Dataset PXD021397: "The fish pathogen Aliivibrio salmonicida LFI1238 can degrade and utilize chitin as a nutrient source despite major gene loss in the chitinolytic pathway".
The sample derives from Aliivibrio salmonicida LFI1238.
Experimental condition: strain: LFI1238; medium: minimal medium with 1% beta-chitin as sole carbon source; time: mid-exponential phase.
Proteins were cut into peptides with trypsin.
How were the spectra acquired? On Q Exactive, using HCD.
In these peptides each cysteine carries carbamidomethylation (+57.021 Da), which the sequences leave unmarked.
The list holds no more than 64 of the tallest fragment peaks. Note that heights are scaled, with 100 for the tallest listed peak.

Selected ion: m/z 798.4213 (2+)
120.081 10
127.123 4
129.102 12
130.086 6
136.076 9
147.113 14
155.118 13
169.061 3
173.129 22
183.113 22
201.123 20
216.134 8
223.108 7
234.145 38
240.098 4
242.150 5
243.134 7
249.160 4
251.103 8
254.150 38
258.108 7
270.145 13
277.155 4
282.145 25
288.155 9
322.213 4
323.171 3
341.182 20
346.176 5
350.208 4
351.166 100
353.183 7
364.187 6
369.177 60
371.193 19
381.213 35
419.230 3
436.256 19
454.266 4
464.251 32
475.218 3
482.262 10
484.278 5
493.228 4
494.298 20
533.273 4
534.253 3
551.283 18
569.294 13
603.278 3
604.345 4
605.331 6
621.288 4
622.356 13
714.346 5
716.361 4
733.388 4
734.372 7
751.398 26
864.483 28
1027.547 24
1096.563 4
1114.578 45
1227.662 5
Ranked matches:
1. (-17.03)-QGISLSYLEQLFSK (99%)
Modifications: cyclisation to pyroglutamate on the N-terminus
Elemental formula: C74H114N16O23
Precursor error: +2.4 ppm
Matched intensity: 92%
Organism: Aliivibrio salmonicida
Precursor neutral mass: 1594.828 Da
Residues the ladder does not order: Q1-G2
Peak annotations: 147.113 [y1 +K], 234.145 [y2 +S], 381.213 [y3 +F], 494.298 [y4 +L], 622.356 [y5 +Q], 751.398 [y6 +E], 864.483 [y7 +L], 1027.547 [y8 +Y], 1114.578 [y9 +S], 1227.662 [y10 +L], 169.061 [b2 +(-17.03)-QG], 282.145 [b3 +I], 369.177 [b4 +S], 482.262 [b5 +L], 569.294 [b6 +S], 129.102 [y1-H2O], 130.086 [y1-NH3], 216.134 [y2-H2O], 364.187 [y3-NH3], 604.345 [y5-H2O], 605.331 [y5-NH3], 733.388 [y6-H2O], 734.372 [y6-NH3], 1096.563 [y9-H2O], 351.166 [b4-H2O], 464.251 [b5-H2O], 551.283 [b6-H2O], 714.346 [b7-H2O], 254.150 [a3], 341.182 [a4], 454.266 [a5], 173.129 [int. IS-CO], 183.113 [int. IS-H2O], 201.123 [int. IS], 223.108 [int. SY-CO], 240.098 [int. EQ-H2O], 242.150 [int. QL], 243.134 [int. LE], 249.160 [int. YL-CO], 251.103 [int. SY], 258.108 [int. EQ], 270.145 [int. SLS-H2O], 277.155 [int. YL], 288.155 [int. SLS], 353.183 [int. LEQ-H2O], 371.193 [int. LEQ], 484.278 [int. LEQL], 493.228 [int. SYLE], 534.253 [int. YLEQ], 120.081 [immonium F], 136.076 [immonium Y]